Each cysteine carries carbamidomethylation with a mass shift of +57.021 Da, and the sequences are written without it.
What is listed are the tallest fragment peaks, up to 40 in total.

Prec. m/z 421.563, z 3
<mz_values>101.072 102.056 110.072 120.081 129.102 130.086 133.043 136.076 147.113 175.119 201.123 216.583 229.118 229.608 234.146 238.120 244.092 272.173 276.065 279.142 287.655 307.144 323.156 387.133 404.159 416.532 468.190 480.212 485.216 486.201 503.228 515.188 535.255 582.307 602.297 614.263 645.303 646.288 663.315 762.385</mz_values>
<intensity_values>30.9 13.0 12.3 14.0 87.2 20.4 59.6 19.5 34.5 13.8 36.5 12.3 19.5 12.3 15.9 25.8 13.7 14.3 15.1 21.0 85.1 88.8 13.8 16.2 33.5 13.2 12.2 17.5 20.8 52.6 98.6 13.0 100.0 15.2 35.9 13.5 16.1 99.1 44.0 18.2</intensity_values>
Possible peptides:
1. VENFIQKQEK [0.90]
Molecular formula: C56H91N15O18
Protein match: Phosphatidylinositol transfer protein beta isoform (Pitpnb, P53811)
Protein's organism: Mus musculus
Observed mass: 1261.667 Da
Stretches of unproven order: N3-E9
Fragment matches: immonium Q at 101.072; immonium E at 102.056; immonium F at 120.081; y1-H2O at 129.102; y1-NH3 at 130.086; y1 at 147.113; a2 at 201.123; b2 at 229.118; y9(2+) at 582.307

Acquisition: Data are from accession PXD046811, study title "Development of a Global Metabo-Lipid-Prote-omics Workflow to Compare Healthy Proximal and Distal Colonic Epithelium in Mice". The biological material was derived from Mus musculus. The sample: genotype: wild type; health: healthy. The protein sample was treated with trypsin for digestion. MS2 spectra: HCD, acquired on Q Exactive HF-X.